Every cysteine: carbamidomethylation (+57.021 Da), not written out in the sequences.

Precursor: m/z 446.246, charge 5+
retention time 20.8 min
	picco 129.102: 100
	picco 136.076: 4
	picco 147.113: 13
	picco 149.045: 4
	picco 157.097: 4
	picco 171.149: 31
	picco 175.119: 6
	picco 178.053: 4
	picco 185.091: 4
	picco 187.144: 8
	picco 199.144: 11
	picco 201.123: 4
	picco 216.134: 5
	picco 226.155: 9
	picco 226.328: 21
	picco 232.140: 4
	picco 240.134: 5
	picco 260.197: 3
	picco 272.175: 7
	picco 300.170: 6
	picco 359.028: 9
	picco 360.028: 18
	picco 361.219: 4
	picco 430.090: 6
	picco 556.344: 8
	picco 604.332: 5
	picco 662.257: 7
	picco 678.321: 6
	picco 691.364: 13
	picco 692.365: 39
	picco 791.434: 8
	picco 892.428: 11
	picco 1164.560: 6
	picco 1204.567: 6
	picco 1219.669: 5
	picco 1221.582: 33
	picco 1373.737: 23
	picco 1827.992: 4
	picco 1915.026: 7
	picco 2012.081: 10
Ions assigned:
  157.097 b3++
  175.119 y1
  216.134 b2
  361.219 y3
  791.434 y15-NH3++
  1219.669 y11
  1373.737 y13
  1827.992 y18
  1915.026 y19
  2012.081 y20
Proposed peptide: SKPSAASPKPGALKESSDKVSR (prob. 0.90)
PTMs: none | Formula: C94H163N29O33 | Calculated mass: 2226.1968 Da | Matched intensity: 16% | Bonds covered: 7 of 21 | Protein: Microtubule-associated protein 1B (Map1b, P15205) | Measured neutral mass: 2226.194 Da | Order taken from the database: S1-K2, A5-K9, P10-G11, A12-K19, V20-S21

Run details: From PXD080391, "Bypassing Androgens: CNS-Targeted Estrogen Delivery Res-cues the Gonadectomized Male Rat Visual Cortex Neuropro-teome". The specimen is from Rattus norvegicus. The sample: strain: Brown Norway; material: visual cortex; treatment: orchiectomy. The enzyme used for digestion was trypsin. Data were collected on Orbitrap Exploris 480.